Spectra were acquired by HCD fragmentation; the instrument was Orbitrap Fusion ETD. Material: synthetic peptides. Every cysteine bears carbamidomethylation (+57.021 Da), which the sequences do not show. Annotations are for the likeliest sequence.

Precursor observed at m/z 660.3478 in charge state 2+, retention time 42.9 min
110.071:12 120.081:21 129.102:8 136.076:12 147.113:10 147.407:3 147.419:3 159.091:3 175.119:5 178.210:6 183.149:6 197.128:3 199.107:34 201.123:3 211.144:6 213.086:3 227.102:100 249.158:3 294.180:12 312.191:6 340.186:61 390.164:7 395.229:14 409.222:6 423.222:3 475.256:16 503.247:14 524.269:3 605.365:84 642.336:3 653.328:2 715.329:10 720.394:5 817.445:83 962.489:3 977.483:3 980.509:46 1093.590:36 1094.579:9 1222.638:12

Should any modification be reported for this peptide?
No, there is none to report.

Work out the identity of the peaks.
147.113 y1
294.180 y2
395.229 y3
605.365 y5
720.394 y6
817.445 y7
409.222 y7^2
980.509 y8
1093.590 y9
1222.638 y10
227.102 b2
340.186 b3
503.247 b4
715.329 b6
129.102 y1-H2O
962.489 y8-H2O
199.107 a2
312.191 a3
475.256 a4
183.149 int(PL-CO)
211.144 int(PL)
213.086 int(PD)
423.222 int(PDPL)
524.269 int(PDPLT)
120.081 immonium F
136.076 immonium Y
1094.579 y9 isotope

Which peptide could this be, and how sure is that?
PEIYPDPLTFK (prob. 99%)

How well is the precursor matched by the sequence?
The computed m/z is 660.3477; the error is therefore +0.1 ppm.

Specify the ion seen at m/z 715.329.
That peak, m/z 715.329, is b6: the first 6 residues (PEIYPD), charge 1+.

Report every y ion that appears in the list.
y1, y2, y3, y5, y6, y7, y8, y9 and y10.